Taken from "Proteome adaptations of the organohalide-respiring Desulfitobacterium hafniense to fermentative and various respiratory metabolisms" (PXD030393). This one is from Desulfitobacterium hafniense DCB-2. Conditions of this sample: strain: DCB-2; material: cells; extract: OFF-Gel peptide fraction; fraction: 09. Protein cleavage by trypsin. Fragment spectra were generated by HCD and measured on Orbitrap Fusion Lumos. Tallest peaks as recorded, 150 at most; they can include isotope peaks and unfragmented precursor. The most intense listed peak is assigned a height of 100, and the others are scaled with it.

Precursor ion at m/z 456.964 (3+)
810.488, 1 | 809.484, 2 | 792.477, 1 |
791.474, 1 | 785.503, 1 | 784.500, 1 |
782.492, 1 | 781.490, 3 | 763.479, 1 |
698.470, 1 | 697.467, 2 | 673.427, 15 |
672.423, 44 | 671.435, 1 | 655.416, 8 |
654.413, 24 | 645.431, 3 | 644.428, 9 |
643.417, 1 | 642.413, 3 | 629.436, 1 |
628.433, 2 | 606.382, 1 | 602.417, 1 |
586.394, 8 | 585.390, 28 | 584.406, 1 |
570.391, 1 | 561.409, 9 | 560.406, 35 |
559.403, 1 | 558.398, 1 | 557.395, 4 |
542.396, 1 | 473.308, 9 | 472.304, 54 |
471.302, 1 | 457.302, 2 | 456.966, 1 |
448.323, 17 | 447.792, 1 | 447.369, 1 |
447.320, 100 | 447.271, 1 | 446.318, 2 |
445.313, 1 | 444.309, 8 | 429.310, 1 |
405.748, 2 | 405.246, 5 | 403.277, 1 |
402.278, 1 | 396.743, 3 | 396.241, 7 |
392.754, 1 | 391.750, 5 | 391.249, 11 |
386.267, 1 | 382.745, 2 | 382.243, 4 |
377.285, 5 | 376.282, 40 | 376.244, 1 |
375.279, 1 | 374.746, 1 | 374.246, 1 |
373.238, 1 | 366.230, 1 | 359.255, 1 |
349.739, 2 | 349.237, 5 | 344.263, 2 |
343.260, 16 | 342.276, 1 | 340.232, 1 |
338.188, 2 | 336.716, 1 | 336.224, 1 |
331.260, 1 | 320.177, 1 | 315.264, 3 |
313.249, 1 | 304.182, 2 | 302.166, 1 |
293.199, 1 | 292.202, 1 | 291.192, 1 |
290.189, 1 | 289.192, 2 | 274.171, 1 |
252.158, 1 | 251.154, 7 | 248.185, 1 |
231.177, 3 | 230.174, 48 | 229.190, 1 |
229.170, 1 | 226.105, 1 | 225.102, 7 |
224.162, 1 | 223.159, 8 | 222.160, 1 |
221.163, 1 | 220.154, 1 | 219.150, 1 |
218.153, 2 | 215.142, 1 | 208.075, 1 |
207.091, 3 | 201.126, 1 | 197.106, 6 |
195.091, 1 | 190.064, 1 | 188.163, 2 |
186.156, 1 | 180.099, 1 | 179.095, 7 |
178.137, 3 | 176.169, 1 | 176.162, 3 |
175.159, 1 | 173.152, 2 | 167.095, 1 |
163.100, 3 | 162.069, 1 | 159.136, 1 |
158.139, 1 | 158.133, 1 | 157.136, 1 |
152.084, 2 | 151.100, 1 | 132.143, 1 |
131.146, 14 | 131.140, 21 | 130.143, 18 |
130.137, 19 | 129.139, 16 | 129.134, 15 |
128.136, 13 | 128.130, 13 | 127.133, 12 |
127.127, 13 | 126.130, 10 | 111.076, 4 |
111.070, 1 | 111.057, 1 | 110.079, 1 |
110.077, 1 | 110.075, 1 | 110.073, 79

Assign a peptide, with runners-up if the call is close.
[+229.1629]-LELSHLAK[+229.1629]
Estimated probability: 0.99

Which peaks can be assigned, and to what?
447.32 y2; 110.07 H immonium; 472.30 b2; 230.17 tag ion; 672.42 b4; 376.28 y1; 560.41 y3; 585.39 b3; 654.41 b4-H2O; 131.14 reporter ion; 130.14 reporter ion; 130.14 reporter ion; 448.32 y2 isotope; 129.14 reporter ion; 343.26 b1; 129.13 reporter ion; 673.43 b4 isotope; 131.15 reporter ion; 128.13 reporter ion; 128.14 reporter ion; 127.13 reporter ion; 127.13 reporter ion; 126.13 reporter ion; 473.31 b2 isotope; 644.43 a4; 561.41 y3 isotope; 223.16 internal-HL-CO; 444.31 a2; 655.42 b4-H2O isotope; 586.39 b3 isotope; 251.15 internal-HL; 396.24 b5-H2O++; 225.10 internal-SH; 197.11 internal-SH-CO; 377.29 y1 isotope; 405.25 b5++; 349.24 y4++; 557.40 a3; 396.74 b5-H2O++ isotope; 231.18 tag ion isotope; 781.49 a5; 645.43 a4 isotope; 207.09 internal-SH-H2O; 315.26 a1; 405.75 b5++ isotope; 809.48 b5; 457.30 parent+++ isotope; 697.47 y4; 349.74 y4++ isotope; 344.26 b1 isotope; 338.19 internal-LSH; 784.50 y5; 456.97 parent+++; 359.26 y1-NH3; 782.49 a5 isotope; 791.47 b5-H2O; 445.31 a2 isotope; 558.40 a3 isotope; 810.49 b5 isotope; 320.18 internal-LSH-H2O; 224.16 internal-HL-CO isotope; 698.47 y4 isotope; 252.16 internal-HL isotope; 542.40 y3-H2O; 559.40 a3 2nd isotope; 429.31 y2-H2O; 785.50 y5 isotope; 132.14 reporter ion isotope; 226.11 internal-SH isotope; 792.48 b5-H2O isotope; 201.13 internal-LS

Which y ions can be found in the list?
y1, y2, y3, y4 and y5.

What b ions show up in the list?
b1, b2, b3, b4 and b5.

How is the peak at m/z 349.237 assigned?
It is y4++ at m/z 349.237: the last 4 residues (HLAK), charge 2+.